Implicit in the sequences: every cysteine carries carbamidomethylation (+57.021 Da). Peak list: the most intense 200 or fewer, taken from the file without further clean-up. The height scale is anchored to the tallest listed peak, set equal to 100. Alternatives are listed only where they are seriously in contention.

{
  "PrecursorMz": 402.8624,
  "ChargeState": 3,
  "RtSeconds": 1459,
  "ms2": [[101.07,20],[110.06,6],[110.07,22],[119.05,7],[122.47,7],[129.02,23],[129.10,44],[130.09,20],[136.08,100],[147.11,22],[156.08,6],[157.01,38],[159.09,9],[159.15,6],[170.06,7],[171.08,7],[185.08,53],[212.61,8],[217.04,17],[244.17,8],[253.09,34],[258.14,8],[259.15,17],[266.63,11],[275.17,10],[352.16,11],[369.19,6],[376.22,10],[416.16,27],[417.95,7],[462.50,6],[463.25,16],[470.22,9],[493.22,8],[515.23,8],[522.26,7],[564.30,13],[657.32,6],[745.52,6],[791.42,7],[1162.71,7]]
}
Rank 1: YN(deam)HVQTSTQK 0.98
Modifications: deamidation on N2 | Elemental formula: C51H79N15O19 | Monoisotopic mass: 1205.5677 Da | Bonds covered: 8 of 9
Ions assigned: imm. Q = 101.07, imm. H = 110.07, y1-H2O = 129.10, y1-NH3 = 130.09, imm. Y = 136.08, y1 = 147.11, internal N(deam)H = 253.09, y2-NH3 = 258.14, y2 = 275.17, y3 = 376.22, b3 = 416.16, y4 = 463.25, b4 = 515.23, y9++ = 522.26, y5 = 564.30, y7 = 791.42

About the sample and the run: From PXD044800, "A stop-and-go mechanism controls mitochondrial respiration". The sample material stems from Saccharomyces cerevisiae. Recorded for this sample: material: mitochondria. Protein digestion was performed with trypsin. Instrument | Orbitrap Exploris 480.